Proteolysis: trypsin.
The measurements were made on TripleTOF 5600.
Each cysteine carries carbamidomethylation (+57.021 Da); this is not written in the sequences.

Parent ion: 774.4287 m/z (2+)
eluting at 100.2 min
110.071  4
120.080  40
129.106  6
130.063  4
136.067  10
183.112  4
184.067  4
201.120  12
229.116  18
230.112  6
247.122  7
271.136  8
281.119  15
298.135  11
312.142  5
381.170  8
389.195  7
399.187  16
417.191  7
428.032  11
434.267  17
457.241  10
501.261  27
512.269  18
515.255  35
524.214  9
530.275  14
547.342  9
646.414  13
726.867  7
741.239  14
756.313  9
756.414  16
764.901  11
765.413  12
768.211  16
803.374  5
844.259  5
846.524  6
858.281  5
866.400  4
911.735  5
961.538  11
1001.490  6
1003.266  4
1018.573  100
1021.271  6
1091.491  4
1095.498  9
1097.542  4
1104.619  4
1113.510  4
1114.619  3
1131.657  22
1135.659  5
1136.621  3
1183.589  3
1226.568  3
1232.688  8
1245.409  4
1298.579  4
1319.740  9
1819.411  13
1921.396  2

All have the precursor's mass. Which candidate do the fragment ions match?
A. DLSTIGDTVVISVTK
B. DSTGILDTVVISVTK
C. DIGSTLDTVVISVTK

DLSTIGDTVVISVTK, listed as A. How many b and y ions does each candidate match? 14 for A, 7 for B and 9 for C.

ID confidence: confident, 99%
Ion assignments: 434.267 = y4; 547.342 = y5; 646.414 = y6; 846.524 = y8; 961.538 = y9; 1018.573 = y10; 1131.657 = y11; 1232.688 = y12; 1319.740 = y13; 229.116 = b2; 417.191 = b4; 530.275 = b5; 803.374 = b8; 1001.490 = b10; 1114.619 = b11; 298.135 = b3-H2O; 399.187 = b4-H2O; 512.269 = b5-H2O; 201.120 = a2; 765.413 = p-H2O++